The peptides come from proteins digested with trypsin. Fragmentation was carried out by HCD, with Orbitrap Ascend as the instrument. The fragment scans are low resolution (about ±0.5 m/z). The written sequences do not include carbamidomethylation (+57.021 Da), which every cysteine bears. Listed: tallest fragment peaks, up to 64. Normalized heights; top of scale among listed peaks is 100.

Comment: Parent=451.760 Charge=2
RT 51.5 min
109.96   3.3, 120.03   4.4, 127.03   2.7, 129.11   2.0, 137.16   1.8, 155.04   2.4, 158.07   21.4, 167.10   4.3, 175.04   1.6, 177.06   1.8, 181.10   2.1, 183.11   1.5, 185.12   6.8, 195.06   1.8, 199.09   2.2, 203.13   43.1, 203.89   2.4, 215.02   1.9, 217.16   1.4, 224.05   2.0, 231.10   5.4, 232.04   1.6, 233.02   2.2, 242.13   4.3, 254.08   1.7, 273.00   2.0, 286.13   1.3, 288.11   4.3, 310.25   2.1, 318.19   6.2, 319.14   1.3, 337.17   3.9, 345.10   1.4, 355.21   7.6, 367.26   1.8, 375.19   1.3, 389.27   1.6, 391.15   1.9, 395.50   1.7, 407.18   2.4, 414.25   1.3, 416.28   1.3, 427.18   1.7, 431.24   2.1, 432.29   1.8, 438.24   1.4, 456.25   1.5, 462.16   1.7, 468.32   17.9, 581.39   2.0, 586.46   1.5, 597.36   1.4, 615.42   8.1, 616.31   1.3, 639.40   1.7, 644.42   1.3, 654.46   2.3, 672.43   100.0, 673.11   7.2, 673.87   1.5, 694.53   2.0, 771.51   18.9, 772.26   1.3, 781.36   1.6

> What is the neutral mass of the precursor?
(m/z − 1.00728) × 2 = 901.505 Da.

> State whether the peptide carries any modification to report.
Yes. Reportable: a heavy SILAC label on R8.

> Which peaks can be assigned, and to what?
* 185.12 = y1 +R(+10)
* 242.13 = y2 +G
* 355.21 = y3 +I
* 468.32 = y4 +I
* 615.42 = y5 +F
* 672.43 = y6 +G
* 771.51 = y7 +V
* 231.10 = b2 +MV
* 288.11 = b3 +G
* 167.10 = y1-H2O
* 337.17 = y3-H2O
* 654.46 = y6-H2O
* 203.13 = a2
* 407.18 = a4
* 120.03 = imm F
* 616.31 = y5 isotope

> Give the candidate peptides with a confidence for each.
  MVGFIIGR(+10) - 99%

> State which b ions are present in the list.
b2 and b3.

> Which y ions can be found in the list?
y1, y2, y3, y4, y5, y6 and y7.

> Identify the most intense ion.
m/z 672.43 is identified as y6, representing the last 6 residues (GFIIGR), charge 1+.

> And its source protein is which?
Far upstream element-binding protein 1 (FUBP1, Q96AE4), residues 111 to 118 (other genes whose proteins hold it: 1).